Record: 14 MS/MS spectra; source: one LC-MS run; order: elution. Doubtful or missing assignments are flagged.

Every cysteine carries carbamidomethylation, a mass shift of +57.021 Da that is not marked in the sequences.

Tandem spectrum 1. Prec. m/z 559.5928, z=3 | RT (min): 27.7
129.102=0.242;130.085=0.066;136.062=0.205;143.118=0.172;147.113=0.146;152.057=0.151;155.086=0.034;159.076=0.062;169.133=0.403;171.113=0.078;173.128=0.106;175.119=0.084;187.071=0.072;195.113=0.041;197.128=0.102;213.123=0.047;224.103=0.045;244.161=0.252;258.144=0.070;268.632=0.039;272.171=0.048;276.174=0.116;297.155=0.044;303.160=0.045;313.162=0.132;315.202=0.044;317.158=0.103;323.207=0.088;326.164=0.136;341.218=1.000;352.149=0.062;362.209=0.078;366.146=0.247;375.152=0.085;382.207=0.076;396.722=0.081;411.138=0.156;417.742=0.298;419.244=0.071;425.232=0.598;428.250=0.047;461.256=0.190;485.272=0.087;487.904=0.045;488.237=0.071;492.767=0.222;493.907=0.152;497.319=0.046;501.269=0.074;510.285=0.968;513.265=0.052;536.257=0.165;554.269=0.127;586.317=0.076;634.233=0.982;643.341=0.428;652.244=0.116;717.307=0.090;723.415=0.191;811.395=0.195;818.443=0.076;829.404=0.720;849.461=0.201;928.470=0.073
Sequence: SRS[Phospho]PGSPVGEGTGSPPK (80%) or S[Phospho]RSPGSPVGEGTGSPPK (15%)
The site of the modification is ambiguous.
Fragment annotation, taking the likeliest candidate: 129.102 -> y1-H2O | 130.085 -> y1-NH3 | 147.113 -> y1 | 159.076 -> internal-GT | 169.133 -> internal-PV-CO | 171.113 -> y3^2+ | 187.071 -> internal-GE | 195.113 -> internal-PP | 197.128 -> internal-PV | 313.162 -> b3-H3PO4 | 323.207 -> y3-H2O | 326.164 -> b7-H3PO4^2+ | 341.218 -> y3 | 366.146 -> b7-H2O^2+ | 375.152 -> b7^2+ | 411.138 -> b3 | 428.250 -> y4 | 485.272 -> y5 | 513.265 -> y11^2+ | 554.269 -> b6-H3PO4 | 586.317 -> y6 | 634.233 -> b6-H2O | 643.341 -> y7 | 652.244 -> b6 | 717.307 -> b15^2+ | 811.395 -> y9-H2O | 829.404 -> y9 | 928.470 -> y10

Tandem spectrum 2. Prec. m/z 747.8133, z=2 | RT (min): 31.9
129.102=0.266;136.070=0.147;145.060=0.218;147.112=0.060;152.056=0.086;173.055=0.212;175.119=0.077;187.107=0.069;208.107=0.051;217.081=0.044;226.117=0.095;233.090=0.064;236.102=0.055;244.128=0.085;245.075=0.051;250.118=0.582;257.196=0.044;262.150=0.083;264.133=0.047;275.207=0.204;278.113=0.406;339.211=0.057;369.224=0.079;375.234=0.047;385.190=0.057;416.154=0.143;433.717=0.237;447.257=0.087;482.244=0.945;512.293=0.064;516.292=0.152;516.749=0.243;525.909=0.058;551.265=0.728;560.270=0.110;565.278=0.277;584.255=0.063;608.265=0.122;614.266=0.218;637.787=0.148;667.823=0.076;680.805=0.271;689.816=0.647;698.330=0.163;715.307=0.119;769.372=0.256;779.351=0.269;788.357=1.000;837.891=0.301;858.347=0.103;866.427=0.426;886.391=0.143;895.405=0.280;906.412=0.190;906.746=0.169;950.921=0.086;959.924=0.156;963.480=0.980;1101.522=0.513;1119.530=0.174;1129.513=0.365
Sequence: NYSS[Phospho]PPPCHLSR (98%)
Formula: C60H92N19O22PS; Backbone bonds with an ion: 8 of 11; Stretches of unproven order: N1-Y2, S3-S4, P7-C8
Fragment annotation: 175.119 -> y1 | 250.118 -> a2 | 262.150 -> y2 | 278.113 -> b2 | 375.234 -> y3 | 385.190 -> y6^2+ | 433.717 -> y7^2+ | 482.244 -> y8^2+ | 512.293 -> y4 | 516.749 -> y9-H3PO4^2+ | 560.270 -> y10-H3PO4^2+ | 769.372 -> y6 | 866.427 -> y7 | 963.480 -> y8 | 1119.530 -> y10-H3PO4

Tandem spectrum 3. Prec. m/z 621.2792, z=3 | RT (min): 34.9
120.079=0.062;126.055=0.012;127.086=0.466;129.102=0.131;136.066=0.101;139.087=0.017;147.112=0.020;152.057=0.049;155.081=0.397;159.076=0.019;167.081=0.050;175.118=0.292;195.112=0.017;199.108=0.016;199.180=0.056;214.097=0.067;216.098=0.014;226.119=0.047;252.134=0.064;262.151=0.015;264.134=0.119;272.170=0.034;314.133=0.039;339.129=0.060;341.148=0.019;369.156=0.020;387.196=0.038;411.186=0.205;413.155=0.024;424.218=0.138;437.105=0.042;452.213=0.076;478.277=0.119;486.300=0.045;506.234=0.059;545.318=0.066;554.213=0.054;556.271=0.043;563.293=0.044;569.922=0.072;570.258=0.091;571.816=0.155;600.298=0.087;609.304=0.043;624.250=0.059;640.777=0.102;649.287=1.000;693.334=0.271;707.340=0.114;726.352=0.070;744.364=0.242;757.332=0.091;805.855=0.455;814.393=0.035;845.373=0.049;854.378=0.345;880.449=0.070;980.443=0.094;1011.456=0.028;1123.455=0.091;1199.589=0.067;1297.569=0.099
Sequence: GPPPTDPY[Phospho]GRPPPYDR (90%)
Formula: C81H117N22O27P; Backbone bonds with an ion: 6 of 15; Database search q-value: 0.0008; Stretches of unproven order: G1-P2, T5-D6, P7-R10, P11-D15
Fragment annotation: 127.086 -> a2 | 155.081 -> b2 | 175.118 -> y1 | 195.112 -> internal-PP | 199.108 -> internal-PT | 252.134 -> b3 | 314.133 -> internal-PTD | 411.186 -> internal-PPTD | 554.213 -> internal-PY[Phospho]GR | 569.922 -> y14^3+ | 570.258 -> internal-PPPYD | 640.777 -> y10-NH3^2+ | 649.287 -> y10^2+ | 726.352 -> y6-H2O | 744.364 -> y6 | 757.332 -> y12^2+ | 805.855 -> y13^2+ | 845.373 -> y14-H2O^2+ | 854.378 -> y14^2+ | 1297.569 -> y10

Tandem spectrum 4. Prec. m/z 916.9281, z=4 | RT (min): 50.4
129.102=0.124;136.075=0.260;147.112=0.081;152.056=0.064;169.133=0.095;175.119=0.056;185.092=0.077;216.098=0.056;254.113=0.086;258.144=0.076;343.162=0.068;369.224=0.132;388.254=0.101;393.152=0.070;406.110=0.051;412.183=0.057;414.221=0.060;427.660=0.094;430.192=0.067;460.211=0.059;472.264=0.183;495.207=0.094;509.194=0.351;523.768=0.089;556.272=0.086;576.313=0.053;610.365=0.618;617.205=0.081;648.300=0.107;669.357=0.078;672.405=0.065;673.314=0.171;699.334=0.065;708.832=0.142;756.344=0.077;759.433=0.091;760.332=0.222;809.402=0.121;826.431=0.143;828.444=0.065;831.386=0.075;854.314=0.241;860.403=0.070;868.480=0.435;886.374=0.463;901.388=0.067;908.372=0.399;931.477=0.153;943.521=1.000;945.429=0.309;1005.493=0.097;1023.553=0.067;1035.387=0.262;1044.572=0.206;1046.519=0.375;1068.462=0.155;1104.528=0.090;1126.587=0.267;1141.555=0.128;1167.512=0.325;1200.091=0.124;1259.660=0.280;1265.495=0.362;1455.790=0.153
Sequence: S[Phospho]HTPNPASYMVPSSASTSVNNPVSQTPSSGQVIQK (60%) or SHT[Phospho]PNPASYMVPSSASTSVNNPVSQTPSSGQVIQK (30%)
The site of the modification is ambiguous.
Fragment annotation, taking the likeliest candidate: 129.102 -> y1-H2O | 136.075 -> Imm-Y | 147.112 -> y1 | 185.092 -> internal-PS | 216.098 -> internal-SQ | 258.144 -> y2-NH3 | 343.162 -> internal-PSSA | 388.254 -> y3 | 393.152 -> b7^2+ | 406.110 -> b3 | 427.660 -> b8-H2O^2+ | 430.192 -> internal-PSSAS | 472.264 -> y9^2+ | 509.194 -> b9-H2O^2+ | 556.272 -> internal-PSSGQV | 617.205 -> b5 | 672.405 -> y6 | 759.433 -> y7 | 828.444 -> y8-H2O | 854.314 -> b8-H2O | 943.521 -> y9 | 1035.387 -> b9 | 1044.572 -> y10 | 1068.462 -> b10-H3PO4 | 1167.512 -> b11-H3PO4 | 1259.660 -> y12 | 1265.495 -> b11 | 1455.790 -> y14

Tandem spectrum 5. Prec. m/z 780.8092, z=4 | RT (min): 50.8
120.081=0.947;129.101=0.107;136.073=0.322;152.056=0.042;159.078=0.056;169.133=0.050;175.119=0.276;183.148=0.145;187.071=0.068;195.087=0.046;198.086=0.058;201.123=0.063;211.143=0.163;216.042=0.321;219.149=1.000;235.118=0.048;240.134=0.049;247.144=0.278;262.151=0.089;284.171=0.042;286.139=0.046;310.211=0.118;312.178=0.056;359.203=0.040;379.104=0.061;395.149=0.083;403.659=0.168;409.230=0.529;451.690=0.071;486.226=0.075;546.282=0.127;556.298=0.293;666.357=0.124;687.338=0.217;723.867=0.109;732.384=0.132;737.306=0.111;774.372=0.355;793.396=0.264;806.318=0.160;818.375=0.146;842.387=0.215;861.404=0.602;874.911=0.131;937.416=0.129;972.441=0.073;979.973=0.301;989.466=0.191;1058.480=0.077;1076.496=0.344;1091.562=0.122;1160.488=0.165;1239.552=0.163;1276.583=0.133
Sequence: FVEGVDS[Phospho]DYHDENMYYSQSSMFPHR (50%) or FVEGVDSDY[Phospho]HDENMYYSQSSMFPHR (25%) or FVEGVDSDYHDENMY[Phospho]YSQSSMFPHR (10%)
The site of the modification is ambiguous.
Fragment annotation, taking the likeliest candidate: 120.081 -> Imm-F | 136.073 -> Imm-Y | 159.078 -> internal-EG-CO | 175.119 -> y1 | 187.071 -> internal-EG | 219.149 -> a2 | 235.118 -> internal-PH | 247.144 -> b2 | 286.139 -> internal-VEG | 312.178 -> y2 | 409.230 -> y3 | 486.226 -> y8-H2O^2+ | 556.298 -> y4 | 687.338 -> y5 | 774.372 -> y6 | 861.404 -> y7 | 972.441 -> y8-NH3 | 989.466 -> y8 | 1058.480 -> y9-H2O | 1076.496 -> y9 | 1239.552 -> y10

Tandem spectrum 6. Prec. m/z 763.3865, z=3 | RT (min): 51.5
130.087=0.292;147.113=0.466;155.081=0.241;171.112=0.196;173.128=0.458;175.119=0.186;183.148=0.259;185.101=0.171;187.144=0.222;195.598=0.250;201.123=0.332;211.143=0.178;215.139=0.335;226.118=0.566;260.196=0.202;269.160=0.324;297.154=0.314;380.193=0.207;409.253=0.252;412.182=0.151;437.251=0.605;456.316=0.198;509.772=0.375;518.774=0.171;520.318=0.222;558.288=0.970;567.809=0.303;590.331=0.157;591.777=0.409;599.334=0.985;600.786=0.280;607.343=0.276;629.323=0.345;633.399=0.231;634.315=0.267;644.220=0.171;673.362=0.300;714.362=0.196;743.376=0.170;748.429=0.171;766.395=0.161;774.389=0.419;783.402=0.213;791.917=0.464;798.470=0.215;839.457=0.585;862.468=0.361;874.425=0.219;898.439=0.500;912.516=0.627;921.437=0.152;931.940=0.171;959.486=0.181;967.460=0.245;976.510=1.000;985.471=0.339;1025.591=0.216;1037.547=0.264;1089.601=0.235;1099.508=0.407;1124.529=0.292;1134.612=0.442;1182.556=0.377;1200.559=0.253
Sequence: GPAAPLTPGPQS[Phospho]PPTPLAPGQEK (85%)
Formula: C99H159N26O34P; Backbone bonds with an ion: 8 of 22; Stretches of unproven order: G1-P2, P5-S12, P13-T15, P16-L17, P19-E22
Fragment annotation: 130.087 -> y1-NH3 | 147.113 -> y1 | 155.081 -> b2 | 226.118 -> b3 | 269.160 -> a4 | 297.154 -> b4 | 380.193 -> internal-PGPQ | 412.182 -> internal-PGQE | 558.288 -> y5 | 567.809 -> y11^2+ | 590.331 -> b7-H2O | 629.323 -> y6 | 791.917 -> y16-H3PO4^2+ | 839.457 -> y8 | 1134.612 -> y11

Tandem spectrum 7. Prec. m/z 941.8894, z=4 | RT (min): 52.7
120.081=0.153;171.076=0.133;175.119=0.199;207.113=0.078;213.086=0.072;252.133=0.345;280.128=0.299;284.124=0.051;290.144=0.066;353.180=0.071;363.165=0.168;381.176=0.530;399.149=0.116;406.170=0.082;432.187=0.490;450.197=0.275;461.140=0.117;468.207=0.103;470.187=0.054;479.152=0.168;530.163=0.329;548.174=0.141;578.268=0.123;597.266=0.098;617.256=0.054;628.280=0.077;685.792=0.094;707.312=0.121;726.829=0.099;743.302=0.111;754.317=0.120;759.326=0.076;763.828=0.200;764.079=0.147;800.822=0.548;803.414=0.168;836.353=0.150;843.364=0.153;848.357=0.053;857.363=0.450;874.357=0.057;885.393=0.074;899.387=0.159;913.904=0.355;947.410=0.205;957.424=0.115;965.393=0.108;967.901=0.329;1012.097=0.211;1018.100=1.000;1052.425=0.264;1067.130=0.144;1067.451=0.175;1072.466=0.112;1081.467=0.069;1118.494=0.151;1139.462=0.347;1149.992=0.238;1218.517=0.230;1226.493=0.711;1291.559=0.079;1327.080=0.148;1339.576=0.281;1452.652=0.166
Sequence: [Gln->pyro-Glu]-QS[Phospho]VTSFPDADAFHHQVHDDDLLSSSEEECKDR (98%)
Formula: C154H227N44O63PS; Backbone bonds with an ion: 20 of 31; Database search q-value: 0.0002; Stretches of unproven order: Q1-T4, P7-D8, A9-D10, A11-F12, Q15-V16, H17-D20, C29-K30
Fragment annotation: 120.081 -> Imm-F | 175.119 -> y1 | 213.086 -> internal-PD | 280.128 -> b3-H3PO4 | 284.124 -> internal-PDA | 290.144 -> y2 | 381.176 -> b4-H3PO4 | 399.149 -> internal-PDAD | 461.140 -> b4-H2O | 468.207 -> b5-H3PO4 | 470.187 -> internal-PDADA | 479.152 -> b4 | 548.174 -> b5-H2O | 578.268 -> y4 | 617.256 -> internal-PDADAF | 707.312 -> y5 | 726.829 -> y12^2+ | 836.353 -> y6 | 885.393 -> y22^3+ | 947.410 -> y24^3+ | 965.393 -> y7 | 967.901 -> y16^2+ | 1018.100 -> y26^3+ | 1052.425 -> y8 | 1067.130 -> y27^3+ | 1072.466 -> y18-H2O^2+ | 1081.467 -> y18^2+ | 1139.462 -> y9 | 1149.992 -> y19^2+ | 1218.517 -> y20^2+ | 1226.493 -> y10 | 1339.576 -> y11 | 1452.652 -> y12

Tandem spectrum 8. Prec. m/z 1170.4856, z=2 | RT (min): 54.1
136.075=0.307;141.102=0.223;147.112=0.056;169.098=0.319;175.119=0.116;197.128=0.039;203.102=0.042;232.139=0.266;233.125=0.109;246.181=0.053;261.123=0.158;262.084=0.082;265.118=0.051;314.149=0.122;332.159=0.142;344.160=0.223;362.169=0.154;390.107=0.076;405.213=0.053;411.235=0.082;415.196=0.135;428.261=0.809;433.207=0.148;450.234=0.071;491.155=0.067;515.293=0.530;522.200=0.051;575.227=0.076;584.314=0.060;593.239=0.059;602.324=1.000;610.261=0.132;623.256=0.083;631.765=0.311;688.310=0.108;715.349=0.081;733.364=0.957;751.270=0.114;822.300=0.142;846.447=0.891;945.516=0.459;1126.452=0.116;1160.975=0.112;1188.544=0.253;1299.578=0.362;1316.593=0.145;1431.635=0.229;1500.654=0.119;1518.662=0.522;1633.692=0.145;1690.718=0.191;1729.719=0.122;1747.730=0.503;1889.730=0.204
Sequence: APYTCGGDSDQY[Phospho]VLMSSPVGR (99%)
Formula: C95H147N26O37PS2; Backbone bonds with an ion: 18 of 20; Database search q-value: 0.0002; Stretches of unproven order: A1-P2, P18-V19
Fragment annotation: 136.075 -> Imm-Y | 141.102 -> a2 | 169.098 -> b2 | 175.119 -> y1 | 197.128 -> internal-PV | 232.139 -> y2 | 261.123 -> internal-PY | 262.084 -> internal-TC | 265.118 -> internal-YT | 314.149 -> b3-H2O | 332.159 -> b3 | 344.160 -> internal-PYT-H2O | 362.169 -> internal-PYT | 390.107 -> internal-CGGD | 405.213 -> a4 | 411.235 -> y4-NH3 | 415.196 -> b4-H2O | 428.261 -> y4 | 433.207 -> b4 | 515.293 -> y5 | 522.200 -> internal-PYTC | 575.227 -> b5-H2O | 584.314 -> y6-H2O | 593.239 -> b5 | 602.324 -> y6 | 715.349 -> y7-H2O | 733.364 -> y7 | 822.300 -> b8 | 846.447 -> y8 | 945.516 -> y9 | 1126.452 -> y20-NH3^2+ | 1188.544 -> y10 | 1299.578 -> y11-NH3 | 1316.593 -> y11 | 1431.635 -> y12 | 1500.654 -> y13-H2O | 1518.662 -> y13 | 1633.692 -> y14 | 1690.718 -> y15 | 1729.719 -> y16-H2O | 1747.730 -> y16

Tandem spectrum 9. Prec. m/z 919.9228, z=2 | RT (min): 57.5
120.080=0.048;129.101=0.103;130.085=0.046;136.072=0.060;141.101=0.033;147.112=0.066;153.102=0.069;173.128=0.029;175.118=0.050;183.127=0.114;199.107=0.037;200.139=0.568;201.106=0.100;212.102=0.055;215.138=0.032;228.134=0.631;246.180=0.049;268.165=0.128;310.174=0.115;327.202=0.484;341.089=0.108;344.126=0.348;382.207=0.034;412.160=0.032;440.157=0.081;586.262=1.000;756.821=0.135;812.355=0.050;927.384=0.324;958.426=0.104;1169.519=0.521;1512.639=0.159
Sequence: NLVPMDPNGLSDPY[Phospho]VK (90%)
Formula: C78H124N19O28PS; Backbone bonds with an ion: 7 of 15; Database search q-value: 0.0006; Stretches of unproven order: N1-L2, P4-D6, P7-N8, G9-D12, P13-Y14
Fragment annotation: 129.101 -> y1-H2O | 130.085 -> y1-NH3 | 147.112 -> y1 | 200.139 -> a2 | 212.102 -> internal-PN | 228.134 -> b2 | 246.180 -> y2 | 310.174 -> b3-NH3 | 327.202 -> b3 | 341.089 -> internal-PY[Phospho] | 344.126 -> internal-PMD | 382.207 -> internal-PNGL | 440.157 -> internal-PY[Phospho]V | 586.262 -> y4 | 756.821 -> y13^2+ | 958.426 -> y8 | 1169.519 -> y10 | 1512.639 -> y13

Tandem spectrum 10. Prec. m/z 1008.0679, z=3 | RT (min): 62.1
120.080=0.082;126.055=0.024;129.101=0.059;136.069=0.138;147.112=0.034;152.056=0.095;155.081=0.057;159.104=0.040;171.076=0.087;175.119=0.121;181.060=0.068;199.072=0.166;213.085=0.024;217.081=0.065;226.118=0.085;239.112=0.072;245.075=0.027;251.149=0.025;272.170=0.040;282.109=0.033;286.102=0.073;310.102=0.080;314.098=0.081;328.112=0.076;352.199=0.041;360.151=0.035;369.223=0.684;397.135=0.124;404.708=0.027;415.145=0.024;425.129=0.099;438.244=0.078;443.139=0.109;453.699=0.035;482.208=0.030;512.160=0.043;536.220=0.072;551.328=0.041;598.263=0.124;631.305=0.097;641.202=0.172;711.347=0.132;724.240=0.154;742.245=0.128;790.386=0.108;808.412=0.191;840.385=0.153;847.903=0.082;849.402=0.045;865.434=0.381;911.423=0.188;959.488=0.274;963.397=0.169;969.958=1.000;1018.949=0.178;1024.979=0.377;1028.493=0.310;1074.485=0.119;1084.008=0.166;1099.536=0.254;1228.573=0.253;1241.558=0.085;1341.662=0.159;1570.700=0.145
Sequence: ESEDS[Phospho]ETQPFDTHLEAYGPCLS[Phospho]PPR (75%) or ESEDSET[Phospho]QPFDTHLEAYGPCLS[Phospho]PPR (20%) or ES[Phospho]EDSETQPFDTHLEAYGPCLS[Phospho]PPR (5%)
The site of the modification is ambiguous.
Fragment annotation, taking the likeliest candidate: 120.080 -> Imm-F | 155.081 -> internal-GP | 175.119 -> y1 | 199.072 -> b2-H2O | 217.081 -> b2 | 226.118 -> internal-QP | 239.112 -> internal-TH | 245.075 -> internal-ED | 251.149 -> internal-HL | 272.170 -> y2 | 328.112 -> b3-H2O | 352.199 -> y3-NH3 | 360.151 -> internal-PFD | 369.223 -> y3 | 404.708 -> y7-H3PO4^2+ | 438.244 -> y4-H3PO4 | 443.139 -> b4-H2O | 453.699 -> y7^2+ | 482.208 -> y8^2+ | 536.220 -> y4 | 551.328 -> y5-H3PO4 | 598.263 -> internal-PFDTH | 711.347 -> internal-PFDTHL | 790.386 -> y14-H3PO4^2+ | 808.412 -> y7-H3PO4 | 847.903 -> y15-H3PO4^2+ | 865.434 -> y8-H3PO4 | 963.397 -> y8 | 969.958 -> y17-H3PO4^2+ | 1018.949 -> y17^2+ | 1028.493 -> y9-H3PO4 | 1099.536 -> y10-H3PO4 | 1228.573 -> y11-H3PO4 | 1341.662 -> y12-H3PO4

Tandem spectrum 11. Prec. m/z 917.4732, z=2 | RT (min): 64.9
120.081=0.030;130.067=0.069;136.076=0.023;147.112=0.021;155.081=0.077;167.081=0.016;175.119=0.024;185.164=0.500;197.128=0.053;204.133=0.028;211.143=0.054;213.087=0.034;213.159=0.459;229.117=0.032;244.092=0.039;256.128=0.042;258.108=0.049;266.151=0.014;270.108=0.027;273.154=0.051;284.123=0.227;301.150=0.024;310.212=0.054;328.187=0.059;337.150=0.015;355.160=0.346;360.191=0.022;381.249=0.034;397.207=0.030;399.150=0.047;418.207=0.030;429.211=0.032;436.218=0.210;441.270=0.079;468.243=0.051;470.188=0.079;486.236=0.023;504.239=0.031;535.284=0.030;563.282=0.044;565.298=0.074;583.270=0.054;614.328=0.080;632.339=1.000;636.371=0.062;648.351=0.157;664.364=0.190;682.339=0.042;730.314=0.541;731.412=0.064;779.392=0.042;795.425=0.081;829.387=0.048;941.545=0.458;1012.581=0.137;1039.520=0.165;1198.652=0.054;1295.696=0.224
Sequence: LVLDPGEAPLVPVYS[Phospho]GK (99%)
Formula: C82H133N18O27P; Backbone bonds with an ion: 7 of 16; Stretches of unproven order: L1-V2, L3-D4, P5-A8, P9-L10, P12-S15
Fragment annotation: 136.076 -> Imm-Y | 147.112 -> y1 | 155.081 -> internal-PG | 185.164 -> a2 | 197.128 -> internal-VP | 204.133 -> y2 | 211.143 -> internal-PL | 213.087 -> internal-DP | 213.159 -> b2 | 229.117 -> internal-LD | 258.108 -> internal-GEA | 270.108 -> internal-DPG | 273.154 -> y3-H3PO4 | 284.123 -> internal-PGE | 310.212 -> internal-PLV | 328.187 -> internal-VLD | 355.160 -> internal-PGEA | 360.191 -> internal-PVY | 381.249 -> internal-APLV | 399.150 -> internal-DPGE | 436.218 -> y4-H3PO4 | 441.270 -> b4 | 535.284 -> y5-H3PO4 | 565.298 -> internal-PGEAPL | 632.339 -> y6-H3PO4 | 648.351 -> y13-H3PO4^2+ | 730.314 -> y6 | 731.412 -> y7-H3PO4 | 795.425 -> b8 | 829.387 -> y7 | 941.545 -> y9-H3PO4 | 1012.581 -> y10-H3PO4 | 1039.520 -> y9 | 1198.652 -> y12-H3PO4 | 1295.696 -> y13-H3PO4

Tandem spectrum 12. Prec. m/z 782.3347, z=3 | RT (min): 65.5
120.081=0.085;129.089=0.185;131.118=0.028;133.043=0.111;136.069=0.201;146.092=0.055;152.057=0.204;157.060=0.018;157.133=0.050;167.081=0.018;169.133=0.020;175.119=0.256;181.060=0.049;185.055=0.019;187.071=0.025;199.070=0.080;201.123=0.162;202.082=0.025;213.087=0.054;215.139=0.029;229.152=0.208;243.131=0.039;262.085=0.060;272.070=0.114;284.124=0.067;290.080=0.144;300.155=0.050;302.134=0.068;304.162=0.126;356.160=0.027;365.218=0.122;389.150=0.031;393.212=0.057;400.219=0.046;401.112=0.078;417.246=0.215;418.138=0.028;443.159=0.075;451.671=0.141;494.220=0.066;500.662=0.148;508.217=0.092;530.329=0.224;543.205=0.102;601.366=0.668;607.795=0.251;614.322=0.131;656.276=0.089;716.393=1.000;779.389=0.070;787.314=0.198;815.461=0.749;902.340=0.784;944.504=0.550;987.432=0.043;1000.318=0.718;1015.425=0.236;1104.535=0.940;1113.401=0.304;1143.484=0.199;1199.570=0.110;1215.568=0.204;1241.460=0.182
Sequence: SNDRNS[Phospho]MDIQCEVDALLER (90%) or S[Phospho]NDRNSMDIQCEVDALLER (10%)
The site of the modification is ambiguous.
Formula: C89H150N29O39PS2; Backbone bonds with an ion: 12 of 18; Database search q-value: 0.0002; Stretches of unproven order: S1-N2, D3-D8
Fragment annotation, taking the likeliest candidate: 133.043 -> Imm-C(cam) | 175.119 -> y1 | 185.055 -> b2-NH3 | 187.071 -> internal-DA | 202.082 -> b2 | 215.139 -> internal-LE-CO | 243.131 -> internal-LE | 262.085 -> internal-CE-CO | 272.070 -> internal-CE-H2O | 290.080 -> internal-CE | 300.155 -> internal-DAL | 304.162 -> y2 | 389.150 -> internal-CEV | 400.219 -> y3-NH3 | 417.246 -> y3 | 418.138 -> internal-QCE | 451.671 -> b8-H3PO4^2+ | 500.662 -> b8^2+ | 508.217 -> b9-H3PO4^2+ | 530.329 -> y4 | 601.366 -> y5 | 607.795 -> y10-H2O^2+ | 656.276 -> b6-H3PO4 | 716.393 -> y6 | 787.314 -> b7-H3PO4 | 815.461 -> y7 | 902.340 -> b8-H3PO4 | 944.504 -> y8 | 1000.318 -> b8 | 1015.425 -> b9-H3PO4 | 1104.535 -> y9 | 1113.401 -> b9 | 1143.484 -> b10-H3PO4 | 1215.568 -> y10-NH3 | 1241.460 -> b10

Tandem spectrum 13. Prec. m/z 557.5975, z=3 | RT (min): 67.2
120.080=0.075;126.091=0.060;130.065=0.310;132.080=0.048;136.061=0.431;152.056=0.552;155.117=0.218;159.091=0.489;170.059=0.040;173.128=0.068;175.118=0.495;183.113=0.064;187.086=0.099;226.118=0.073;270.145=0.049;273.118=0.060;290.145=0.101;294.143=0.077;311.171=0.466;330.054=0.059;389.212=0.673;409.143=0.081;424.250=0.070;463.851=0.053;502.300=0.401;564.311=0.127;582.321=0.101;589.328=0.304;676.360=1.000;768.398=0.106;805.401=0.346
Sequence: S[Phospho]LQLSAWESSIVDR (98%)
Formula: C69H112N19O27P; Backbone bonds with an ion: 8 of 13; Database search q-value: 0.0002; Stretches of unproven order: S1-Q3, L4-W7
Fragment annotation: 159.091 -> Imm-W | 175.118 -> y1 | 183.113 -> b2-H3PO4 | 273.118 -> y2-NH3 | 290.145 -> y2 | 311.171 -> b3-H3PO4 | 389.212 -> y3 | 409.143 -> b3 | 424.250 -> b4-H3PO4 | 502.300 -> y4 | 582.321 -> b6-H3PO4 | 589.328 -> y5 | 676.360 -> y6 | 768.398 -> b7-H3PO4 | 805.401 -> y7

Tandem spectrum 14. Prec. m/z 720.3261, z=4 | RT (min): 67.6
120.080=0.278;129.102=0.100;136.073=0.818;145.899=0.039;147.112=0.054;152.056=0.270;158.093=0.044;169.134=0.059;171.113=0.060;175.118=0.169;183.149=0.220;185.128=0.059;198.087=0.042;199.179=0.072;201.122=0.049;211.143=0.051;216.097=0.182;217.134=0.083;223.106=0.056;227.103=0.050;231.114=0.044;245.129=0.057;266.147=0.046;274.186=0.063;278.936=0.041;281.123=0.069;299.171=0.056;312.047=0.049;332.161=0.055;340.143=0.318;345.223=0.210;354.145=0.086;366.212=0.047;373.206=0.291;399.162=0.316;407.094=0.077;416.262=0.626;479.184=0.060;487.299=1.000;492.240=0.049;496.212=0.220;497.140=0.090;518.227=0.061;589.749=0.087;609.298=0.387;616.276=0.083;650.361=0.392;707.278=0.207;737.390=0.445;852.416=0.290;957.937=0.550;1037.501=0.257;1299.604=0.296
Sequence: SQS[Phospho]NPILGSPFFSHFDGQDSYAAAVR (80%) or S[Phospho]QSNPILGSPFFSHFDGQDSYAAAVR (20%)
The site of the modification is ambiguous.
Fragment annotation, taking the likeliest candidate: 120.080 -> Imm-F | 136.073 -> Imm-Y | 158.093 -> y1-NH3 | 171.113 -> internal-LG | 175.118 -> y1 | 183.149 -> internal-PI-CO | 198.087 -> b2-H2O | 211.143 -> internal-PI | 216.097 -> b2 | 217.134 -> internal-PF-CO | 245.129 -> internal-PF | 274.186 -> y2 | 332.161 -> internal-SPF | 345.223 -> y3 | 399.162 -> b4-H3PO4 | 416.262 -> y4 | 487.299 -> y5 | 496.212 -> b5-H3PO4 | 497.140 -> b4 | 609.298 -> b6-H3PO4 | 650.361 -> y6 | 707.278 -> b6 | 737.390 -> y7 | 852.416 -> y8 | 957.937 -> y17^2+ | 1037.501 -> y10 | 1299.604 -> y12

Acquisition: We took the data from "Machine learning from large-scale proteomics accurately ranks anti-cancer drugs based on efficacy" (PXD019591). The sample was sourced from Homo sapiens. Urea lysis, trypsin digestion, Oasis HLB desalting, TiO2 phosphopeptide enrichment; LC-MS/MS on Dionex UltiMate 3000 with Q Exactive Plus, 60 min gradient, data-dependent HCD acquisition. Experimental condition: material: cancer cell line. Peptides were produced with trypsin as the protease. Mass spectrometer: Q Exactive Plus.